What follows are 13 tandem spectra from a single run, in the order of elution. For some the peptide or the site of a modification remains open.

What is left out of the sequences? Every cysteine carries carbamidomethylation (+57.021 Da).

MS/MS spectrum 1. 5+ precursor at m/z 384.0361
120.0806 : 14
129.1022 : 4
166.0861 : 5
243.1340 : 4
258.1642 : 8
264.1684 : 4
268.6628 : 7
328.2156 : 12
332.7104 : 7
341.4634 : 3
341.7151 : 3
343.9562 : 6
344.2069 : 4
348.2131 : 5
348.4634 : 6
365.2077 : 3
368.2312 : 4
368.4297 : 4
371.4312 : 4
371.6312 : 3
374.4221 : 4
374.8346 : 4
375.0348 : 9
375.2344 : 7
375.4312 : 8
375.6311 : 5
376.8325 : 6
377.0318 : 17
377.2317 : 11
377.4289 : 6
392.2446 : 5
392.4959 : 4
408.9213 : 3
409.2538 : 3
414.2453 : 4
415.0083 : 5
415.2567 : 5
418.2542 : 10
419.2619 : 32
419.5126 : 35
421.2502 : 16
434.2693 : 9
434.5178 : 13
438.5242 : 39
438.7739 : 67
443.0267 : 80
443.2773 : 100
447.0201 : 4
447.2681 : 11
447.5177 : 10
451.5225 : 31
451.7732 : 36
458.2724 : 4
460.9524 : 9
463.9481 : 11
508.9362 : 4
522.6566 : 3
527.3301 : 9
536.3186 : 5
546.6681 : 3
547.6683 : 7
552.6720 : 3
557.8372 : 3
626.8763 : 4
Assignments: 421.2502 = y12³⁺ | 120.0806 = F immonium | 328.2156 = b5²⁺ | 463.9481 = y13³⁺ | 418.2542 = b11³⁺ | 460.9524 = b12³⁺ | 527.3301 = b4 | 268.6628 = y5²⁺ | 332.7104 = y6²⁺ | 166.0861 = y1 | 536.3186 = y5 | 243.1340 = b2 | 264.1684 = b4²⁺ | 626.8763 = b11²⁺ | 522.6566 = b14³⁺
Ranking:
* LERKKVARAAEKGKGKF, probability 0.99
Modified residues: none; Formula: C85H150N28O22; Error: -2.0 ppm; Organism: Chlamydomonas reinhardtii

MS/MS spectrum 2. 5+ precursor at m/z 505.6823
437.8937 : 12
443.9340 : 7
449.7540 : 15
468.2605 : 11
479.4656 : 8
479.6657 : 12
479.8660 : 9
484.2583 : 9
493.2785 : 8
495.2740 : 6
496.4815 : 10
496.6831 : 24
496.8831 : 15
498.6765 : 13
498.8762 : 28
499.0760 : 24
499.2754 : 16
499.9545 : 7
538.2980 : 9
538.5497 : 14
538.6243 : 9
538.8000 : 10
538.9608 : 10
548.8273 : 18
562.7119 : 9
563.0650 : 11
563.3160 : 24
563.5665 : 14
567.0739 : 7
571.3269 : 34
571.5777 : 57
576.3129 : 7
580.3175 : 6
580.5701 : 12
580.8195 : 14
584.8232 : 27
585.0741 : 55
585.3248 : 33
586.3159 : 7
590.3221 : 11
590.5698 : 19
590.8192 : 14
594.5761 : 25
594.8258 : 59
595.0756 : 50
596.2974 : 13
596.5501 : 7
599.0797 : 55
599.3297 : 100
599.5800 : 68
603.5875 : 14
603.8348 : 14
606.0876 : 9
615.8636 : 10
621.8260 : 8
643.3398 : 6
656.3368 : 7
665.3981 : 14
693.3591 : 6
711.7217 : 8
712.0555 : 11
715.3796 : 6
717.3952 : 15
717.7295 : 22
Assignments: 717.7295 = b19³⁺+i | 548.8273 = b10²⁺ | 717.3952 = b19³⁺ | 538.9608 = y15³⁺+i | 538.6243 = y15³⁺ | 621.8260 = y11²⁺
Ranking:
* NQVKALKEGKSVDKPIYNHVSGL, probability 0.60

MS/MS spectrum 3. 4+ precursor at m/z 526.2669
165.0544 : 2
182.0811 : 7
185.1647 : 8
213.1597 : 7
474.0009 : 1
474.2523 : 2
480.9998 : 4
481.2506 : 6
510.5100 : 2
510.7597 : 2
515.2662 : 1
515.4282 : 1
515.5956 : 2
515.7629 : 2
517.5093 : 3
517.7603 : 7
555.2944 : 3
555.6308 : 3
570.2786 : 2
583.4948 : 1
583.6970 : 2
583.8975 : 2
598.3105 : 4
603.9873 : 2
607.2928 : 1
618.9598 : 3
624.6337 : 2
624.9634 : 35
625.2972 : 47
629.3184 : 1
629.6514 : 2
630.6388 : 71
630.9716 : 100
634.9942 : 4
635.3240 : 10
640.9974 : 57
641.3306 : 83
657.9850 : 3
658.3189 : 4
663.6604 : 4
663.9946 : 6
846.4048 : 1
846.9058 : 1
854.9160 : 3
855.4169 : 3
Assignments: 630.9716 = y16³⁺+i | 641.3306 = b17³⁺+i | 630.6388 = y16³⁺ | 640.9974 = b17³⁺ | 185.1647 = a2 | 213.1597 = b2 | 182.0811 = y1 | 481.2506 = internal TKHN | 663.9946 = y17³⁺+i | 598.3105 = b16³⁺ | 663.6604 = y17³⁺ | 555.6308 = b15³⁺+i | 555.2944 = b15³⁺
Ranking:
* LVADRVTVVTKHNDDEQY, probability 0.90
Modified residues: none; Formula: C90H144N26O32; Error: -2.6 ppm; Organism: Chlamydomonas reinhardtii

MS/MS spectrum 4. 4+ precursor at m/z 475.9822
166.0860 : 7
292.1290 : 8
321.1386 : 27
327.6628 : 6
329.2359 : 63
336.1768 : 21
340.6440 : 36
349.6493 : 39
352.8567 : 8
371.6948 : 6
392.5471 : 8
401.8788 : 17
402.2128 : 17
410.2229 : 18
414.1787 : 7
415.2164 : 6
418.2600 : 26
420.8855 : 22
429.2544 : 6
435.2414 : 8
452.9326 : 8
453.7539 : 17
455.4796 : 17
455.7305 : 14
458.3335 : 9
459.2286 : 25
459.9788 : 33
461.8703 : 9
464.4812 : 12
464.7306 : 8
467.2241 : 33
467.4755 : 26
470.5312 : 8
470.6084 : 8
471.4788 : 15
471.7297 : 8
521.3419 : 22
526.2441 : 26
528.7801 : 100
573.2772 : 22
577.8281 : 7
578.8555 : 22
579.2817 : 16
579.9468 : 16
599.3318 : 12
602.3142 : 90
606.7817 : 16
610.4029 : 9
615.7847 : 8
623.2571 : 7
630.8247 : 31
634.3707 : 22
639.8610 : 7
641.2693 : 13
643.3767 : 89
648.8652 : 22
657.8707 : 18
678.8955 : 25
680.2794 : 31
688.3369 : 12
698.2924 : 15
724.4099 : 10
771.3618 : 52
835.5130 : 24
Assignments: 528.7801 = b10²⁺ | 602.3142 = b11²⁺ | 349.6493 = y6²⁺ | 340.6440 = y6-H2O²⁺ | 459.9788 = p-CH4SO⁴⁺ | 630.8247 = b12²⁺ | 680.2794 = y6-H2O | 321.1386 = y5²⁺ | 526.2441 = y4 | 459.2286 = b13³⁺ | 420.8855 = b12³⁺ | 336.1768 = b6²⁺ | 402.2128 = b11³⁺+i | 401.8788 = b11³⁺ | 606.7817 = y11-H2O²⁺ | 579.2817 = b16³⁺ | 698.2924 = y6 | 471.4788 = p-H2O⁴⁺ | 641.2693 = y5 | 688.3369 = b13²⁺ | 615.7847 = y11²⁺ | 471.7297 = p-NH3⁴⁺ | 352.8567 = b10³⁺ | 623.2571 = y5-H2O | 166.0860 = y1 | 414.1787 = y7-H2O²⁺ | 371.6948 = b7²⁺ | 327.6628 = b6-NH3²⁺
Ranking:
* IRASNEARSAFGDGRM(+15.99)F, probability 0.90
Modified residues: oxidation on M16; Formula: C79H125N27O26S; Error: -0.7 ppm; Organism: Chlamydomonas reinhardtii

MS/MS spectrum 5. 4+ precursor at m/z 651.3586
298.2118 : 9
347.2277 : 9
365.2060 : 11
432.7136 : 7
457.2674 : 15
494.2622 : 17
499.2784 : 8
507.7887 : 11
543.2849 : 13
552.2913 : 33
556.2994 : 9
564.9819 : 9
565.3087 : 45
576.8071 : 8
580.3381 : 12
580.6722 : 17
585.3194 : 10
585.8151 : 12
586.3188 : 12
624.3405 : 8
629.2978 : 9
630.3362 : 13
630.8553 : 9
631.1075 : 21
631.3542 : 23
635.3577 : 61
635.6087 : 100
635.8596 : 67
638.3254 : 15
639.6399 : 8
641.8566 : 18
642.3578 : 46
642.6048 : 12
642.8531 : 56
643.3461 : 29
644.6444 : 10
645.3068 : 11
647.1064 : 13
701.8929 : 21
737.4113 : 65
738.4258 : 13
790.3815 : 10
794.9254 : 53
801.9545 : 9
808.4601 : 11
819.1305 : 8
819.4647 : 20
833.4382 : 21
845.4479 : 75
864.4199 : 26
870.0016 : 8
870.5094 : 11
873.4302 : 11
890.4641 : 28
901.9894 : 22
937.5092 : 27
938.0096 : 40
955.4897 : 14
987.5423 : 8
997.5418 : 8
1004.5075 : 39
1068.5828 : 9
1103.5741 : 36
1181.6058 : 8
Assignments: 635.6087 = p-CH4SO⁴⁺+i | 845.4479 = y15²⁺ | 635.8596 = p-CH4SO⁴⁺+2i | 737.4113 = y13²⁺ | 635.3577 = p-CH4SO⁴⁺ | 794.9254 = y14²⁺ | 565.3087 = b10²⁺ | 938.0096 = y17²⁺+i | 937.5092 = y17²⁺ | 864.4199 = y7 | 901.9894 = y16²⁺ | 701.8929 = y12²⁺ | 819.4647 = y22³⁺+i | 580.6722 = b16³⁺+i | 457.2674 = b8²⁺ | 638.3254 = y5 | 630.3362 = b5 | 647.1064 = p-NH3⁴⁺ | 580.3381 = b16³⁺ | 507.7887 = b9²⁺ | 870.5094 = b16²⁺+i | 365.2060 = b6²⁺ | 556.2994 = b10-H2O²⁺ | 499.2784 = b9-NH3²⁺ | 819.1305 = y22³⁺ | 997.5418 = b9-NH3 | 870.0016 = b16²⁺ | 432.7136 = y7²⁺
Ranking:
* M(+15.99)PTRKVALTDAGVRLLPEQRTAY, probability 0.90
Modified residues: oxidation on M1; Formula: C113H192N34O34S; Error: -0.3 ppm; Organism: Chlamydomonas reinhardtii

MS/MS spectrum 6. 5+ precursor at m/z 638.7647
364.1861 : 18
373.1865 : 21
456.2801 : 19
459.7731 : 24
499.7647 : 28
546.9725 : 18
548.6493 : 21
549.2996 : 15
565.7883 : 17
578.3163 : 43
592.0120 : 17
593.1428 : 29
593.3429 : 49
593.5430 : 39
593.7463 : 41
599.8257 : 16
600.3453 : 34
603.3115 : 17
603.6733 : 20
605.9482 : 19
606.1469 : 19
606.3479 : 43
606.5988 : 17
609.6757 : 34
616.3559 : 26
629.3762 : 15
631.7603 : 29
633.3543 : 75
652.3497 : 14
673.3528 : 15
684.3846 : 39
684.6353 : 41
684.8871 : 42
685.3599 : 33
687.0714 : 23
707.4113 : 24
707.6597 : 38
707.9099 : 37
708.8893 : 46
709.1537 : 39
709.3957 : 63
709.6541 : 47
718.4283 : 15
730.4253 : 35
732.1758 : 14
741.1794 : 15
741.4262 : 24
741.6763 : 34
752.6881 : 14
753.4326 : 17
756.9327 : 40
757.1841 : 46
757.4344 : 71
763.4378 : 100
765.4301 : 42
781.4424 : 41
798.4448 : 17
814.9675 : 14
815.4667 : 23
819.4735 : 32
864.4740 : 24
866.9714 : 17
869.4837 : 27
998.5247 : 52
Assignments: 709.3957 = y13²⁺+i | 593.3429 = y29⁵⁺+i | 708.8893 = y13²⁺ | 765.4301 = y14²⁺ | 593.7463 = y29⁵⁺+3i | 781.4424 = b16²⁺ | 593.5430 = y29⁵⁺+2i | 593.1428 = y29⁵⁺ | 869.4837 = y25³⁺ | 687.0714 = b21³⁺ | 815.4667 = y15²⁺+i | 456.2801 = b4 | 364.1861 = y3 | 592.0120 = b18³⁺ | 814.9675 = y15²⁺ | 652.3497 = y12²⁺
Ranking:
* IDKVGAGKHIQAGASKVLITAPAKDKDIPTF, probability 0.90
Modified residues: none; Formula: C144H241N39O42; Error: -1.6 ppm; Organism: Chlamydomonas reinhardtii

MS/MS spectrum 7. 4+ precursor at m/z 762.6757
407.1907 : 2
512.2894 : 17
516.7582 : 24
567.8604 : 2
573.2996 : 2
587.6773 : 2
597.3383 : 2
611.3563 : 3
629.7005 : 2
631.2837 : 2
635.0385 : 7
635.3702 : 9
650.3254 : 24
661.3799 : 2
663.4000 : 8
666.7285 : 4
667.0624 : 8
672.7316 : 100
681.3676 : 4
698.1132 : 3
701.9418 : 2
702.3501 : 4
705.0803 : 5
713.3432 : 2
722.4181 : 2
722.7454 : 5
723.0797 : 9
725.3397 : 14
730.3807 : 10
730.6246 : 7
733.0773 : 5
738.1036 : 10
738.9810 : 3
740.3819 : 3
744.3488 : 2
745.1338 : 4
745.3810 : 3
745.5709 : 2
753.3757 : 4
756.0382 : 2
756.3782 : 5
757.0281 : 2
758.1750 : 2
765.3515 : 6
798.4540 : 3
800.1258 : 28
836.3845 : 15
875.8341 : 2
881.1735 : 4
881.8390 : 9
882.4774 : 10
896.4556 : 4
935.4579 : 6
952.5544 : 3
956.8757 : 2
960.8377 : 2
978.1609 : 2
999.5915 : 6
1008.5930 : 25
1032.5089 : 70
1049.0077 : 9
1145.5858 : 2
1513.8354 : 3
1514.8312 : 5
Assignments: 672.7316 = b19³⁺ | 1032.5089 = y10 | 800.1258 = b23³⁺ | 1008.5930 = b19²⁺ | 516.7582 = y10²⁺ | 650.3254 = y6 | 512.2894 = b14³⁺ | 836.3845 = y8 | 882.4774 = b9 | 738.1036 = b21³⁺ | 635.3702 = b18³⁺+i | 723.0797 = y20³⁺+i | 635.0385 = b18³⁺ | 765.3515 = y7 | 999.5915 = b19-H2O²⁺ | 935.4579 = y9 | 1514.8312 = y15+i | 705.0803 = b20³⁺ | 722.7454 = y20³⁺ | 881.1735 = b25³⁺ | 1513.8354 = y15 | 611.3563 = b17³⁺ | 407.1907 = y4 | 1145.5858 = y11 | 573.2996 = y11²⁺ | 587.6773 = b16³⁺ | 758.1750 = p-H2O⁴⁺
Ranking:
* AAARQVVADRRKPDLIAALPVADSRPGAY, probability 0.90
Modified residues: none; Formula: C133H223N43O39; Error: -1.7 ppm; Organism: Chlamydomonas reinhardtii

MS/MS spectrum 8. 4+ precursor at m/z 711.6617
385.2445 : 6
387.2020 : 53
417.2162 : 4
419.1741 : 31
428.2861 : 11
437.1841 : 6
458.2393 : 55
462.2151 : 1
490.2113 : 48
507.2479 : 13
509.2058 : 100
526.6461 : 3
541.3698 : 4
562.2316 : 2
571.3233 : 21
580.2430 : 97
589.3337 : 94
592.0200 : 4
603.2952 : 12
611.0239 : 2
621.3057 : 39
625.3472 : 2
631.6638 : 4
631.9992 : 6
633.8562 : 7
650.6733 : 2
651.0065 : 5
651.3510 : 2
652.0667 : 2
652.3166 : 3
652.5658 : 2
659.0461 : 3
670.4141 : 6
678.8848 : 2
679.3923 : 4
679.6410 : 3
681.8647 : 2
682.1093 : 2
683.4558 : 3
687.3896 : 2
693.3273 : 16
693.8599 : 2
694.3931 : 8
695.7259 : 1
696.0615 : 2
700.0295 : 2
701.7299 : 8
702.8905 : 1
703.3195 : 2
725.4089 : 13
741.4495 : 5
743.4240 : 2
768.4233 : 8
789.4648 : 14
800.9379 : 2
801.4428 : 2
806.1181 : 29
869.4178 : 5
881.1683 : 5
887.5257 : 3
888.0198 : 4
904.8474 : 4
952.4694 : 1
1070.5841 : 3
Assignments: 806.1181 = b24³⁺ | 789.4648 = b15²⁺ | 725.4089 = b22³⁺ | 428.2861 = y4 | 701.7299 = b21³⁺ | 768.4233 = b23³⁺ | 633.8562 = y13²⁺ | 385.2445 = b4 | 670.4141 = y6 | 741.4495 = y7 | 881.1683 = b26³⁺ | 888.0198 = b17²⁺+i | 541.3698 = y5 | 592.0200 = b17³⁺ | 904.8474 = b27³⁺ | 526.6461 = b15³⁺ | 887.5257 = b17²⁺ | 659.0461 = b20³⁺ | 1070.5841 = y11 | 611.0239 = b18³⁺ | 625.3472 = y13-NH3²⁺
Ranking:
* TLAVPRRRSGLAEAVPVGGSQAELPKAL, probability 0.90
Modified residues: none; Formula: C124H215N39O37; Error: +1.3 ppm; Organism: Chlamydomonas reinhardtii

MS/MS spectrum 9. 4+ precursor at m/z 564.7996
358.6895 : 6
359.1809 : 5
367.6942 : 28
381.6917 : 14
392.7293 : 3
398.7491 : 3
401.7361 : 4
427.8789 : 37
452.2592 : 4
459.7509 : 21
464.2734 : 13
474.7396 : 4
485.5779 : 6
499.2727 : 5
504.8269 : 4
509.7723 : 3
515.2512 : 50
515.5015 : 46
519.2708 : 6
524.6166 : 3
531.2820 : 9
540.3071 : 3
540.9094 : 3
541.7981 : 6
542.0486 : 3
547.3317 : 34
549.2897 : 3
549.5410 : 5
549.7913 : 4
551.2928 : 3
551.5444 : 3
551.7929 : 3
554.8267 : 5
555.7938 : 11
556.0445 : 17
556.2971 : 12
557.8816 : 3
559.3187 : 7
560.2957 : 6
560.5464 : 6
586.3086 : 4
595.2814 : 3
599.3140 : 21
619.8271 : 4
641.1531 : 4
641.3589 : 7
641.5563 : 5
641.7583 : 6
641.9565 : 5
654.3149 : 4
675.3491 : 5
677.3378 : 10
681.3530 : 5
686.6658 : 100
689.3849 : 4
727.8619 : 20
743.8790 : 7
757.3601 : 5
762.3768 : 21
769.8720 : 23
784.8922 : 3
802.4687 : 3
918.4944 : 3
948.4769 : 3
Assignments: 547.3317 = y4 | 727.8619 = y12²⁺ | 677.3378 = y11²⁺ | 560.2957 = p-H2O⁴⁺ | 560.5464 = p-NH3⁴⁺ | 485.5779 = y12³⁺ | 681.3530 = y18³⁺ | 401.7361 = b8²⁺ | 452.2592 = b9²⁺ | 619.8271 = y10²⁺ | 689.3849 = b7 | 392.7293 = b8-H2O²⁺ | 509.7723 = b10²⁺ | 802.4687 = b8 | 948.4769 = y17-H2O²⁺
Ranking:
* TIKSGTTLTDLSM(+15.99)DKTKTLW, probability 0.90
Modified residues: oxidation on M13; Formula: C98H166N24O34S; Error: -1.2 ppm; Organism: Chlamydomonas reinhardtii

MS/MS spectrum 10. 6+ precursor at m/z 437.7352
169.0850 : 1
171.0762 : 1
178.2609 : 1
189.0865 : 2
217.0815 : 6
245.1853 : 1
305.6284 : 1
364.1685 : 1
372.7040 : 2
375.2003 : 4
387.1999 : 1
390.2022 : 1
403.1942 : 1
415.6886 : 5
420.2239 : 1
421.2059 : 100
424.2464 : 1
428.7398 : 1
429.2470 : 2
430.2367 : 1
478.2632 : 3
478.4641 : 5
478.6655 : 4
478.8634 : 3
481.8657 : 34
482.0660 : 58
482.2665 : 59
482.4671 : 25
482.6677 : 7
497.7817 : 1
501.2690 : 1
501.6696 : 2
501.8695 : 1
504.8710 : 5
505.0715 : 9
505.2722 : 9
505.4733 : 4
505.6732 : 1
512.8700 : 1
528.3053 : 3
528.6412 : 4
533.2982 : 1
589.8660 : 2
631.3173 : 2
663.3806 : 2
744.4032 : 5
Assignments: 217.0815 = b2 | 189.0865 = a2 | 533.2982 = y5 | 497.7817 = y9²⁺ | 424.2464 = y8²⁺
Ranking:
* TDPAERESVKKSIDAFVKSVTGEK, probability 0.60

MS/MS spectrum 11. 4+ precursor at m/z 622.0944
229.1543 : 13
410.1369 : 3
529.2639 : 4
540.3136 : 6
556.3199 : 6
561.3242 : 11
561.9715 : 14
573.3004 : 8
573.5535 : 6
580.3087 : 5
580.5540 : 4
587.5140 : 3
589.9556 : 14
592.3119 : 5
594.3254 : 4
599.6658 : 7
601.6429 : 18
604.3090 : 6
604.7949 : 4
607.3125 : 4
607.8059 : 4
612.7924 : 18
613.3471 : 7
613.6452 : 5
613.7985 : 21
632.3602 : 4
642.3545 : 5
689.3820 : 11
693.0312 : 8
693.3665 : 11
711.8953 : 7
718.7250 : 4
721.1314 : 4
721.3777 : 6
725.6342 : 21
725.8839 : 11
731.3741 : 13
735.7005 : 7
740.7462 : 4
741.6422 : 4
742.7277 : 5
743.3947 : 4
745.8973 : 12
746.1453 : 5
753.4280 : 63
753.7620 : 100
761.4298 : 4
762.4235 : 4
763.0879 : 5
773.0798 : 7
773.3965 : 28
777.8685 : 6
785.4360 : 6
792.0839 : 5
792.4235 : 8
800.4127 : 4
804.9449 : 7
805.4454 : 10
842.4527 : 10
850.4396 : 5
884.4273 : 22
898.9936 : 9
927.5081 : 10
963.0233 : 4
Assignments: 561.9715 = b15³⁺ | 561.3242 = y5 | 689.3820 = y7 | 927.5081 = b17²⁺ | 842.4527 = b15²⁺ | 898.9936 = b16²⁺ | 599.6658 = b16³⁺ | 742.7277 = b21³⁺ | 642.3545 = b18³⁺ | 762.4235 = y21³⁺ | 963.0233 = b18²⁺ | 632.3602 = y6
Ranking:
* SLQKEKADLQRTVADLGASVDKL, probability 0.90
Modified residues: none; Formula: C106H185N31O37; Error: -2.5 ppm; Organism: Chlamydomonas reinhardtii

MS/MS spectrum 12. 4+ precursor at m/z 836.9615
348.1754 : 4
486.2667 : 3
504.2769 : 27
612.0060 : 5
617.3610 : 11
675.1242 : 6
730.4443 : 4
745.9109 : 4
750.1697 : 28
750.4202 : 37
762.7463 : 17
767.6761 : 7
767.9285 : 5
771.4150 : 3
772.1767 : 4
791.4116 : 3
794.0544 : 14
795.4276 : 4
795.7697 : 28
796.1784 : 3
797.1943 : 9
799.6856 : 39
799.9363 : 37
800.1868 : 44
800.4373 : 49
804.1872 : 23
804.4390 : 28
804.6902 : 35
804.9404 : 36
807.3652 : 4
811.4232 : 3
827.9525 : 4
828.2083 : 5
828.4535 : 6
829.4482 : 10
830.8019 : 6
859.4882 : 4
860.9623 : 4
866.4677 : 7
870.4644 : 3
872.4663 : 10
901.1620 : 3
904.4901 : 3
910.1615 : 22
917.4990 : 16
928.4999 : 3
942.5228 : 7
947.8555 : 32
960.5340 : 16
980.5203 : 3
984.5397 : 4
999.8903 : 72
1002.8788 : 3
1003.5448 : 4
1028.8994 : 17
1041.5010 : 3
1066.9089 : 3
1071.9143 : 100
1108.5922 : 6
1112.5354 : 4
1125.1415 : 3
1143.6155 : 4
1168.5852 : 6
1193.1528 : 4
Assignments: 1071.9143 = b29³⁺ | 999.8903 = b27³⁺ | 947.8555 = b26³⁺ | 795.7697 = b22³⁺ | 504.2769 = y4 | 910.1615 = b25³⁺ | 1028.8994 = b28³⁺ | 762.7463 = b21³⁺ | 960.5340 = y8 | 917.4990 = b17²⁺ | 617.3610 = y5 | 872.4663 = b24³⁺ | 829.4482 = b23³⁺ | 942.5228 = y8-H2O | 612.0060 = b17³⁺ | 348.1754 = y3 | 1193.1528 = b22²⁺ | 860.9623 = b16²⁺ | 859.4882 = y7 | 1143.6155 = b21²⁺ | 730.4443 = y6 | 486.2667 = y4-H2O
Ranking:
* NNIATRIPPTATQGRELPLNQVTELLRSEL, probability 0.90
Modified residues: none; Formula: C144H246N44O47; Error: -1.3 ppm; Organism: Chlamydomonas reinhardtii

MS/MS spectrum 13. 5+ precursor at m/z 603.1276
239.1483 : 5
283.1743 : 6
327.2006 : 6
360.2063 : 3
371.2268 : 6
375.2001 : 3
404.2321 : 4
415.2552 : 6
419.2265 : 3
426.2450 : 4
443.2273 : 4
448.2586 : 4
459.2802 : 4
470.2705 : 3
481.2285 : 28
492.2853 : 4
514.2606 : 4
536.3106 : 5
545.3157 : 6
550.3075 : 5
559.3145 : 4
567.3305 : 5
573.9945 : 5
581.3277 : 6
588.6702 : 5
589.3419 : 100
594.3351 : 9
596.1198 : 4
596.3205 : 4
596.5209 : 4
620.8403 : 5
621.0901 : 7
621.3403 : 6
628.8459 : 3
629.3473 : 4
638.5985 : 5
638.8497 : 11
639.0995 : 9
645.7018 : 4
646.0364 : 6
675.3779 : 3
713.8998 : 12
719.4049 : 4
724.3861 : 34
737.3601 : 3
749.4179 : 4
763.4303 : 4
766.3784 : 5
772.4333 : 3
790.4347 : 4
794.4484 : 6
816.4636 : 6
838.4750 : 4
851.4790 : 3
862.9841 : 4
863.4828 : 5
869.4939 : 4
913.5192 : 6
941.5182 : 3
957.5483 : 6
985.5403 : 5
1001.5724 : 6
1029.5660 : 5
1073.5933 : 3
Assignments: 713.8998 = y13²⁺ | 646.0364 = y18³⁺+i | 863.4828 = y16²⁺+i | 645.7018 = y18³⁺ | 862.9841 = y16²⁺ | 629.3473 = y11²⁺+i | 514.2606 = b5-H2O | 443.2273 = b4-H2O | 749.4179 = y14²⁺ | 628.8459 = y11²⁺ | 772.4333 = b22³⁺
Ranking:
* EAFLADSKTNPINIAGLVLPHIHIGHAY, probability 0.60

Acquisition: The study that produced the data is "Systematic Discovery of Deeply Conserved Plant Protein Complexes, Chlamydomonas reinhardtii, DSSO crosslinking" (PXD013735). This one is from Chlamydomonas reinhardtii. Sample details: run type: fraction series; strain: UTEX 90; material: whole-cell native extract; treatment: DSSO crosslinking (0.5 mM, 1 hour); extract: size exclusion chromatography fraction of native extract; fraction: SEC fraction 19. The proteins had been digested by chymotrypsin. The instrument was Orbitrap Fusion Lumos, and the fragmentation method was CID.